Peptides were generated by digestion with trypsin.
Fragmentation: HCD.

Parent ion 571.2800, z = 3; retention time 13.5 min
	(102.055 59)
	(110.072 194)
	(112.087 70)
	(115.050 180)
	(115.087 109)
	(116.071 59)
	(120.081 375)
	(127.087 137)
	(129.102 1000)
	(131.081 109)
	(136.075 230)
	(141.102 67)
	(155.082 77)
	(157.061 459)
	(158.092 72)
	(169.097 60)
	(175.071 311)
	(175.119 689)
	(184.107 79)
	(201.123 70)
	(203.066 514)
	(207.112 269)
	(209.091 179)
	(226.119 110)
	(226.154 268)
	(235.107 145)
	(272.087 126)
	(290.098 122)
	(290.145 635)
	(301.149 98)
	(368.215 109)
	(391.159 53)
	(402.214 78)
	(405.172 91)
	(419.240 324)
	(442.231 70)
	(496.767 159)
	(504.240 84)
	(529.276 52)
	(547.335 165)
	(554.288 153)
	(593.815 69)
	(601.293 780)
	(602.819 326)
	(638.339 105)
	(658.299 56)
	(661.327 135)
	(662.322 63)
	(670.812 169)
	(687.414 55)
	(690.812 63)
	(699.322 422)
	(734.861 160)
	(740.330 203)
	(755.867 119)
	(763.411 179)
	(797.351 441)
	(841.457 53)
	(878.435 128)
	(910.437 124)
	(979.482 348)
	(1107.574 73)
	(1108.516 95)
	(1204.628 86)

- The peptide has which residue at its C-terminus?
  It is arginine (R).

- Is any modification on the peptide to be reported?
  No.

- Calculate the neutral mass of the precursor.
  The expression (m/z − 1.00728) × 3 evaluates to 1710.818 Da.

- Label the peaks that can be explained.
    175.119 y1
  419.240 y3
  547.335 y4
  763.411 y6
  878.435 y7
  979.482 y8
  1107.574 y9
  554.288 y9 2+
  1204.628 y10
  602.819 y10 2+
  638.339 y11 2+
  203.066 b2
  290.098 b3
  158.092 y1-NH3
  402.214 y3-NH3
  593.815 y10-H2O 2+
  272.087 b3-H2O
  175.071 a2
  442.231 int PKTD
  658.299 int PKTDSE
  102.055 immonium E
  112.087 immonium R-NH3
  120.081 immonium F

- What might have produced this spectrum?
  SDSFAPKTDSEKPFR
Reliability: 0.99

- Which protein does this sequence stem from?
  Thyroid hormone receptor-associated protein 3 (THRAP3, Q9Y2W1), residues 390 to 404.

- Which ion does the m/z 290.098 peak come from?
  The peak at m/z 290.098 is the ion b3, which here means the first 3 residues (SDS), charge 1+.